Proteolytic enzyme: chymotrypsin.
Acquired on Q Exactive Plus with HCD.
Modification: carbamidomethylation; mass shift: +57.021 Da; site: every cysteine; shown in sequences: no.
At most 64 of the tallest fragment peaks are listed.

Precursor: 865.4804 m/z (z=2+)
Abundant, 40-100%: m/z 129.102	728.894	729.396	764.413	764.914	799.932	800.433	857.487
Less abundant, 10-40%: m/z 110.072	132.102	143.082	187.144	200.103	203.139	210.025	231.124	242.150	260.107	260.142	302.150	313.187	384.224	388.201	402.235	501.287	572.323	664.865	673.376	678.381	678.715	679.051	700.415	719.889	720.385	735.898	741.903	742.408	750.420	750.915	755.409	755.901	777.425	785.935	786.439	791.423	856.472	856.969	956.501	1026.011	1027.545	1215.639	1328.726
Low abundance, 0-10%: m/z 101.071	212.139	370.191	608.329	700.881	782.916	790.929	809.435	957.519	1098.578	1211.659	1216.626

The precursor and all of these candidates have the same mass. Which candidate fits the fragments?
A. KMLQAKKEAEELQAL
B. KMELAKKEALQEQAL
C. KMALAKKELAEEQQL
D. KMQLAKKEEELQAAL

Answer: D
Number of matched b and y ions: 9 for A, 6 for B, 6 for C and 15 for D.

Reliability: high
Assignments: b14^2+ iso1 = 800.433, b13^2+ iso1 = 764.914, b14^2+ = 799.932, b13^2+ = 764.413, b12^2+ iso1 = 729.396, b12^2+ = 728.894, b14-NH3^2+ = 791.423, b11 = 1328.726, b5 = 572.323, b6 = 700.415, b11^2+ = 664.865, b13-NH3^2+ = 755.901, p-NH3^2+ = 856.969, QL internal = 242.150, b12-NH3^2+ = 720.385, b4 = 501.287, y4-H2O = 384.224, y4 = 402.235, b13-H2O^2+ = 755.409, b3 = 388.201, p-H2O^2+ = 856.472, AA internal = 143.082, y2 = 203.139, QA internal = 200.103, QLA internal = 313.187, y1 = 132.102, b10 = 1215.639, b2 = 260.142, MQ internal = 260.107, b12-H2O^2+ = 719.889, b10^2+ = 608.329, b3-H2O = 370.191, y11-H2O = 1211.659, imm(Q) = 101.071, b14-H2O^2+ = 790.929